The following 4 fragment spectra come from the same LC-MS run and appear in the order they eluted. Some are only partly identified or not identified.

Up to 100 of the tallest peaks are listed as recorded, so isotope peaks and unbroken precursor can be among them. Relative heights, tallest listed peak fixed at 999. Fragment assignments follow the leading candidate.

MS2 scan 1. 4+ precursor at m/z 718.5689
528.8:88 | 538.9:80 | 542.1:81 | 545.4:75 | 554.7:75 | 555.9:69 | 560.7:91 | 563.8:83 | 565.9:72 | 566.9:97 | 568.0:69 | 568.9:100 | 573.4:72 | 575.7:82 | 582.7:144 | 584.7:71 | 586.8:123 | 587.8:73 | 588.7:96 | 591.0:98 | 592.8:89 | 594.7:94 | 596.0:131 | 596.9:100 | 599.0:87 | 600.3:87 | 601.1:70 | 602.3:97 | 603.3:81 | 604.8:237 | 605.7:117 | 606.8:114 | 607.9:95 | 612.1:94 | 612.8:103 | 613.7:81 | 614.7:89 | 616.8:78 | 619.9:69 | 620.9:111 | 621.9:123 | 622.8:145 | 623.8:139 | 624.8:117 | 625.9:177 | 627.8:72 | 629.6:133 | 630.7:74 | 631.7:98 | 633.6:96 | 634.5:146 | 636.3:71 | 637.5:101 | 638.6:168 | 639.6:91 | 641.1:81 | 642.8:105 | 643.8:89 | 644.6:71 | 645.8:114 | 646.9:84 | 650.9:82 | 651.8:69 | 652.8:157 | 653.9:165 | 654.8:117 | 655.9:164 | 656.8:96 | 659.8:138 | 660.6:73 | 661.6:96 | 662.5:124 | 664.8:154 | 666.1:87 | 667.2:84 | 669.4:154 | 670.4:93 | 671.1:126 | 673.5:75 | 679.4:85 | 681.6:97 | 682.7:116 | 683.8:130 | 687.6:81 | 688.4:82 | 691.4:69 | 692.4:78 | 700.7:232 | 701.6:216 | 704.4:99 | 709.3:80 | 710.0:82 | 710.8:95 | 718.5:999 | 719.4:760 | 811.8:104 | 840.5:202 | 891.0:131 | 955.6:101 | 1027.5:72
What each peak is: 840.5 -> y15++, 891.0 -> y16++, 955.6 -> y17++, 1027.5 -> y9+
Sequences that fit:
1. EKSSQESGEETGSQENHPQESKGQ(deam)PR [unlikely, 35%]
2. EKSSQESGEETGSQENHPQ(deam)ESKGQPR [unlikely, 10%]
Same sequence; the site is what is uncertain.

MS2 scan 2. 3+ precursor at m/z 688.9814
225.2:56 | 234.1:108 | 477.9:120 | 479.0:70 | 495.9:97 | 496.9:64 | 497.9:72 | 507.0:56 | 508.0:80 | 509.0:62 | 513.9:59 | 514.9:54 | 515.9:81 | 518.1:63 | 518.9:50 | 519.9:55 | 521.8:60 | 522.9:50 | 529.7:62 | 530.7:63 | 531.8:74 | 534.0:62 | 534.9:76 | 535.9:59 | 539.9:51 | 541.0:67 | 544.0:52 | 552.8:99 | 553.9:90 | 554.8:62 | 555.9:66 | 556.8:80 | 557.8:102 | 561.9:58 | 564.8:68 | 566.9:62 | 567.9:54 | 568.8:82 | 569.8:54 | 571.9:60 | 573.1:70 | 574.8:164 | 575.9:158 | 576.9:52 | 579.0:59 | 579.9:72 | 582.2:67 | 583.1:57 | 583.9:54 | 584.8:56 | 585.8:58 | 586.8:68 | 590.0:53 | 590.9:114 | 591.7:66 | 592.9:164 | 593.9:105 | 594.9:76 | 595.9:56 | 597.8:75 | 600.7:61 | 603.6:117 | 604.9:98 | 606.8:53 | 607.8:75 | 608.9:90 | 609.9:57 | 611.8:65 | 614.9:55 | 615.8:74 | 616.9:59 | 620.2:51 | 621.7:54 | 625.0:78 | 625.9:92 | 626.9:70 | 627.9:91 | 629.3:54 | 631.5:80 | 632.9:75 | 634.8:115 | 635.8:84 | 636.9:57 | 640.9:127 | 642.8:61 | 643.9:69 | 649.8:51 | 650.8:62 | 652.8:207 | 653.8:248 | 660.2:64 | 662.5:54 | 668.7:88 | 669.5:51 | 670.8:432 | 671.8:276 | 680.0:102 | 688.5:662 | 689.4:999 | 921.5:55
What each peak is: none made
Sequences that fit: no reliable match

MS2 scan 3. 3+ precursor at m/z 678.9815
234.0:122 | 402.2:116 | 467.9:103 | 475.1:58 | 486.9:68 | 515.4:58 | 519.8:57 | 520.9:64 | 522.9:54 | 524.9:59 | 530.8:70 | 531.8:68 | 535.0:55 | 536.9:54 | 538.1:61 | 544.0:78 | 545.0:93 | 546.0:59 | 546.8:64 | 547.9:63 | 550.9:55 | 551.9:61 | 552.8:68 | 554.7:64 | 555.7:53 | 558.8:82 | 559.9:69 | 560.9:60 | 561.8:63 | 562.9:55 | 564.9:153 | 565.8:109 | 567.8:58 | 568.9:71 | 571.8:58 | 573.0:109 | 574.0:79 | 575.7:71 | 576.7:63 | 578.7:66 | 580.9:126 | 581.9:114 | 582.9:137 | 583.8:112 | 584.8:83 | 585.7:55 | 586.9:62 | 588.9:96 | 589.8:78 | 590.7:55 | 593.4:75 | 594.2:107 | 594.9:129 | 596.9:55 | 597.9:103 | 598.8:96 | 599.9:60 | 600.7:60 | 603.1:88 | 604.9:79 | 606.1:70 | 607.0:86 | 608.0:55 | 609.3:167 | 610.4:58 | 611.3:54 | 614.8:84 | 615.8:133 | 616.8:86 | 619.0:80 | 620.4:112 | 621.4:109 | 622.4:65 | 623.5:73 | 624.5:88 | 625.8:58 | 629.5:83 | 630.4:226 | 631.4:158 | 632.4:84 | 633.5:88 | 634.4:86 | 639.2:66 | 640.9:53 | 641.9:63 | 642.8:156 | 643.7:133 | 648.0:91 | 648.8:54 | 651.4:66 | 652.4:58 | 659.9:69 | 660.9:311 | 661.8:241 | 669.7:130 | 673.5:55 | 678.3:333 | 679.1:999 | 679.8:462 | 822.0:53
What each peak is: 524.9 -> b9++, 544.0 -> y10++, 620.4 -> y6+
Sequences that fit:
1. SHRSYSCQVTHEGSTVEK [probable, 95%]
PTMs: none; Elemental formula: C83H131N27O31S; Calculated monoisotopic mass: 2033.9225 Da; Cleavages seen: 3 of 17

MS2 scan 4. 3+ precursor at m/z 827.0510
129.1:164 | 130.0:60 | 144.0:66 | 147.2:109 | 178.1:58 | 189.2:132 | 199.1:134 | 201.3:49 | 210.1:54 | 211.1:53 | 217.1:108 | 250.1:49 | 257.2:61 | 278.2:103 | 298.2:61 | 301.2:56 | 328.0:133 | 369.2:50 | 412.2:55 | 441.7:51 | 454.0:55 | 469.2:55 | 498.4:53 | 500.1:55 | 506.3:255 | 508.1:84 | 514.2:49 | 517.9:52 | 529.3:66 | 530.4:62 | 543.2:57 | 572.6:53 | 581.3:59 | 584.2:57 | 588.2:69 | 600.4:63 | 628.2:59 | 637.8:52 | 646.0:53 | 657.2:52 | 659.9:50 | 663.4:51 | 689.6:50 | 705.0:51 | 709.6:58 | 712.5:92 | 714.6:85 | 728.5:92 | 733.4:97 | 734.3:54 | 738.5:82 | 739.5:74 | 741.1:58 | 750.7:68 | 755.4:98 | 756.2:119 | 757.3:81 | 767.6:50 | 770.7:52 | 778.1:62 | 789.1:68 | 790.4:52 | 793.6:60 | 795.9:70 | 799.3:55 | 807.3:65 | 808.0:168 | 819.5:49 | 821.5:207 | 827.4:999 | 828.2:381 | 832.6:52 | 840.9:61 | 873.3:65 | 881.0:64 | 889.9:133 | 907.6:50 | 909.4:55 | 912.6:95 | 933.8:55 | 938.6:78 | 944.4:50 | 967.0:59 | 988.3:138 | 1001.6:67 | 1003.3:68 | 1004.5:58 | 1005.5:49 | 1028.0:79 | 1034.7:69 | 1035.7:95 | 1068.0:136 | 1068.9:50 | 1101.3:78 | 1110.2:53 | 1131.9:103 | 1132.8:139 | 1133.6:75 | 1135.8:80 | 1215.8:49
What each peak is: 129.1 -> y1-H2O+, 147.2 -> y1+, 189.2 -> a2+, 199.1 -> b2-H2O+, 217.1 -> b2+, 278.2 -> y2+, 506.3 -> y4+, 517.9 -> y9++, 600.4 -> b10-H2O++, 689.6 -> y12++, 733.4 -> y6+, 734.3 -> y6+ isotope, 755.4 -> y19+++, 821.5 -> parent-H2O+++, 832.6 -> y7+, 881.0 -> y15++, 938.6 -> y16++, 1034.7 -> y9+, 1101.3 -> b19++, 1131.9 -> y19++, 1133.6 -> y10+
Sequences that fit:
1. DTEEEDFHVDQ(deam)VTTVKVPMMK [probable, 85%]
PTMs: deamidation on Q11; Elemental formula: C106H167N25O39S2; Calculated monoisotopic mass: 2478.1294 Da; Cleavages seen: 11 of 20

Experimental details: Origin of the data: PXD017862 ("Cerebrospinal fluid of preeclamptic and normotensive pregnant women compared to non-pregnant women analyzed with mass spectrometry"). In terms of species, the sample is from Homo sapiens. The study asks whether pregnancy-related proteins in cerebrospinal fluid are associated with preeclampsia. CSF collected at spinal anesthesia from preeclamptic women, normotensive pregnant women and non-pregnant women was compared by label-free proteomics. CSF (1 mL) taken before anesthetic administration, centrifuged within one hour, stored at -80 °C; label-free LC-MS/MS on an Orbitrap Fusion Lumos. Experimental condition: material: cerebrospinal fluid. The proteins underwent trypsin digestion. Instrument used: Orbitrap Fusion Lumos. Fragmentation used: HCD. Expect fragment mass errors of up to 0.5 m/z.